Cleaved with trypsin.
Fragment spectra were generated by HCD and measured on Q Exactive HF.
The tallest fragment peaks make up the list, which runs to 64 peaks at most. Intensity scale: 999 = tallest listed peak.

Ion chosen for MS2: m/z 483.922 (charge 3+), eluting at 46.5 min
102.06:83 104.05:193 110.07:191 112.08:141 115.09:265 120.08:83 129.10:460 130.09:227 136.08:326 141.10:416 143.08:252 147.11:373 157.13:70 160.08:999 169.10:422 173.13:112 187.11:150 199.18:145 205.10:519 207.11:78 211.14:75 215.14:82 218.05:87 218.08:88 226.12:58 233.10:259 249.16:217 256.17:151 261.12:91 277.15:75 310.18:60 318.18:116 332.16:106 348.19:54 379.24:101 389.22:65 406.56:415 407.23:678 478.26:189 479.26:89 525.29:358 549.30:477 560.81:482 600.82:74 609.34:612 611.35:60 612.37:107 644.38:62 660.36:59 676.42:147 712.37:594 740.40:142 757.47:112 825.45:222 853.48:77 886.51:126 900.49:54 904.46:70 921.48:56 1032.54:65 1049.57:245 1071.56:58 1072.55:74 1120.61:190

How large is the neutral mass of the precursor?
Using (m/z − 1.00728) × 3, the mass is 1448.744 Da.

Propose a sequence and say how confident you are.
- MTPAYEIRAVGNK 99%

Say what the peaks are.
E immonium	102.06
M immonium	104.05
y_1-H2O+	129.10
y_1-NH3+	130.09
Y immonium	136.08
y_1+	147.11
a_2+	205.10
b_2+	233.10
y_3+	318.18
internal PAY	332.16
y_7++	379.24
y_11+++	406.56
y_9++	525.29
y_10++	560.81
y_11-NH3++	600.82
y_11++	609.34
y_6+	644.38
y_7+	757.47
y_8+	886.51
y_9-NH3+	1032.54
y_9+	1049.57
y_10+	1120.61
Likely co-fragmented peptide: AALYAAPYK, 2+, precursor 484.27. Ions: b_2+ 143.08, b_3+ 256.17, y_2+ 310.18, y_3+ 407.23, y_4+ 478.26, y_5+ 549.30, y_6+ 712.37, y_7+ 825.45